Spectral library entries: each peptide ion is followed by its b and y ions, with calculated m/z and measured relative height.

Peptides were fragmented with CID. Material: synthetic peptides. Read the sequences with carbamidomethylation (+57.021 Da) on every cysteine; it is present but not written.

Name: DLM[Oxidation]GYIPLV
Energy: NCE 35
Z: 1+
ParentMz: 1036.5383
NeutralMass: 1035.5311
mz: [441.307,596.238,709.323,806.375,808.427,919.459]
rel_int: [30,210,1000,10,10,140]
annotation: ["y4","b5","b6","b7","y7","b8"]

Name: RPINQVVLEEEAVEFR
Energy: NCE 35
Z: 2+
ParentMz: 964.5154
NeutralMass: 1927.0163
mz: [322.187,367.245,451.230,481.288,504.735,525.309,550.298,561.277,589.830,609.347,610.812,621.336,654.351,689.870,708.415,739.404,750.378,781.396,803.925,807.484,837.938,877.460,879.421,886.465,920.568,1008.463,1049.610,1121.547,1178.653,1220.616,1307.695,1319.684,1378.733,1447.743,1477.801,1561.786,1606.844,1674.870,1753.912,1771.922]
rel_int: [869,20,30,71,30,30,81,20,91,101,20,990,101,121,182,71,646,40,51,323,51,61,768,81,535,151,727,182,515,202,808,162,202,101,222,131,1000,121,232,252]
annotation: ["y2","b3","y3","b4","y8^2","b9^2","y4","y9^2","b10^2","b5","y10^2","y5","b11^2","b12^2","b6","b13^2","y6","y13^2","b14^2","b7","y14^2","b15^2","y7","y15^2","b8","y8","b9","y9","b10","y10","b11","y11","b12","y12","b13","y13","b14","y14","b15","y15"]

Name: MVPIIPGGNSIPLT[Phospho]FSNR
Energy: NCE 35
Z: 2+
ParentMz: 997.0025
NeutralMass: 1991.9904
mz: [328.169,376.194,441.253,523.262,554.337,557.768,614.790,651.390,671.811,704.276,708.411,720.338,765.433,776.880,817.360,833.422,879.476,881.948,914.413,966.508,1027.497,1079.592,1114.529,1176.645,1228.572,1285.594,1289.729,1342.615,1439.668,1552.752,1617.811,1762.889]
rel_int: [20,50,70,80,270,10,20,20,50,50,30,300,40,180,50,320,30,940,650,70,40,290,50,20,20,30,40,80,1000,70,30,30]
annotation: ["b3","y3","b4","y4","b5","y9^2","y10^2","b6","y12^2","y5","b7","y13^2","b8","y14^2","y6","y15^2","b9","y16^2","y7","b10","y8","b11","y9","b12","y10","y11","b13","y12","y13","y14","b15","y16"]

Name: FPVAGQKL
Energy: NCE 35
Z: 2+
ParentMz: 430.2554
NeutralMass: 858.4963
mz: [132.102,245.128,260.197,308.195,344.197,356.721,364.708,388.255,415.234,445.277,472.255,516.314,600.314,615.382,712.435,728.409]
rel_int: [40,240,50,80,170,1000,110,20,160,260,30,480,120,600,160,130]
annotation: ["y1","b2","y2","y6^2","b3","y7^2","b7^2","y3","b4","y4","b5","y5","b6","y6","y7","b7"]

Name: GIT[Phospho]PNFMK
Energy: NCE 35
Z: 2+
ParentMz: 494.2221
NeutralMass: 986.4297
mz: [147.113,171.113,278.153,352.127,409.169,425.222,449.180,465.711,539.265,563.223,636.317,710.291,817.331,841.331]
rel_int: [30,70,40,410,70,60,30,1000,40,20,610,20,400,30]
annotation: ["y1","b2","y2","b3","y6^2","y3","b4","y7^2","y4","b5","y5","b6","y6","b7"]